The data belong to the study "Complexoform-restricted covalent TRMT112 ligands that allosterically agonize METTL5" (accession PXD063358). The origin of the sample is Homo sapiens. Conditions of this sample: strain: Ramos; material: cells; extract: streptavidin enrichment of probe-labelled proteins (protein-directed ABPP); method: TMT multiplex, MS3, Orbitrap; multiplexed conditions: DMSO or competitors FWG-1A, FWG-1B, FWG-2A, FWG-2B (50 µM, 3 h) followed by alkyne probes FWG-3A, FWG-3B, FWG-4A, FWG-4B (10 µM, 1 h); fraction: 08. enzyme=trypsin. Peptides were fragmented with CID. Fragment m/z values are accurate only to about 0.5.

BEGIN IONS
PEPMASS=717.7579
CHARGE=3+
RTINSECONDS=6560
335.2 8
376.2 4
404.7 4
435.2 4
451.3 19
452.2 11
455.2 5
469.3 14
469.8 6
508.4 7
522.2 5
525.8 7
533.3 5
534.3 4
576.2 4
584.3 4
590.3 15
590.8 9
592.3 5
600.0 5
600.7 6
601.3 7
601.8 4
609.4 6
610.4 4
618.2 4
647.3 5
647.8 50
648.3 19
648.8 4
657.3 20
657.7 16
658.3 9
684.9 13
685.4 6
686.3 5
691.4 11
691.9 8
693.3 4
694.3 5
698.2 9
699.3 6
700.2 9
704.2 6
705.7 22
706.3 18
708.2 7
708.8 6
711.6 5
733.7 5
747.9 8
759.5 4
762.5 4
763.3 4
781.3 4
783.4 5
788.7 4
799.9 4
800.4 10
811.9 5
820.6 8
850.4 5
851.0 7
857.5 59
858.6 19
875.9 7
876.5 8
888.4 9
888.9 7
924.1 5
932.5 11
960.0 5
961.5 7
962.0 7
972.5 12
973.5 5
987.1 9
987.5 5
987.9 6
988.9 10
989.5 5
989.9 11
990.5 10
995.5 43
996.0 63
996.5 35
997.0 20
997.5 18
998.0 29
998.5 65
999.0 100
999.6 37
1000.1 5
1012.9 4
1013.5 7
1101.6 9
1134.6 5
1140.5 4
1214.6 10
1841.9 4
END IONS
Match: [+304.2071]-AK[+304.2071]ELEDSLQQLLR
Confidence in the match: firm, 99%
Formula: C82[13C]14H165N21[15N]4O29
Precursor error: -1.7 ppm
Intensity explained: 24%
Species: Homo sapiens
Order not fixed by the main ion series: K2-E3
Peak identities: [(857.5, "y7"), (647.8, "b6++"), (657.3, "y5"), (858.6, "y7 isotope"), (590.3, "b5++"), (469.3, "b3++"), (972.5, "y8"), (932.5, "b11++"), (691.4, "b7++"), (1214.6, "y10"), (988.9, "b12++"), (888.4, "y12++"), (1101.6, "y9"), (747.9, "b8++"), (525.8, "b4++"), (875.9, "b10++"), (811.9, "b9++"), (973.5, "y8 isotope"), (376.2, "b1")]